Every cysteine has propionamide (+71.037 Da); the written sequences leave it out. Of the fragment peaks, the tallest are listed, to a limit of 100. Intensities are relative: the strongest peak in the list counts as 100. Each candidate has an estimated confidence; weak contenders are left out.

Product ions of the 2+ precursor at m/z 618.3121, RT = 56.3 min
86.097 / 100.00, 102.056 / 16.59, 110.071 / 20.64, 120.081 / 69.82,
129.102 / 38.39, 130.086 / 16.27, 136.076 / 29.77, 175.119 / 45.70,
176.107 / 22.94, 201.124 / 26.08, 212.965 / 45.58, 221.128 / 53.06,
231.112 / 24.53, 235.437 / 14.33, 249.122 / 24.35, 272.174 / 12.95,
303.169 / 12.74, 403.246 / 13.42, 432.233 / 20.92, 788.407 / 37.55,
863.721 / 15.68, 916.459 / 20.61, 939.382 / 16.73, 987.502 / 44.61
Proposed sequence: FTAQDLQAWR (prob. 0.99)
Modifications: none | Monoisotopic mass: 1234.6095 Da | Intensity explained: 59% | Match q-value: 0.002 | Order taken from the database: F1-T2, D5-Q7, A8-W9
Fragment ions: Imm-L/I (86.097) | Imm-F (120.081) | y1 (175.119) | a2 (221.128) | b2-18 (231.112) | b2 (249.122) | y3 (432.233) | y6 (788.407) | y7 (916.459) | y8 (987.502)

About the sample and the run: organism=Bos taurus. The study asks why Holstein dairy cows with high milk urea concentrations have lower renal clearance of urea, uric acid and creatinine. It compares renal clearance and the kidney cortex and medulla proteome of 9 high-milk-urea cows with 9 low-milk-urea cows kept on the same diet. The sample: strain: German Holstein; material: kidney cortex and medulla; medium: total mixed ration, 15% crude protein. Enzymatic digestion was performed using trypsin. The spectra were recorded on Q Exactive HF.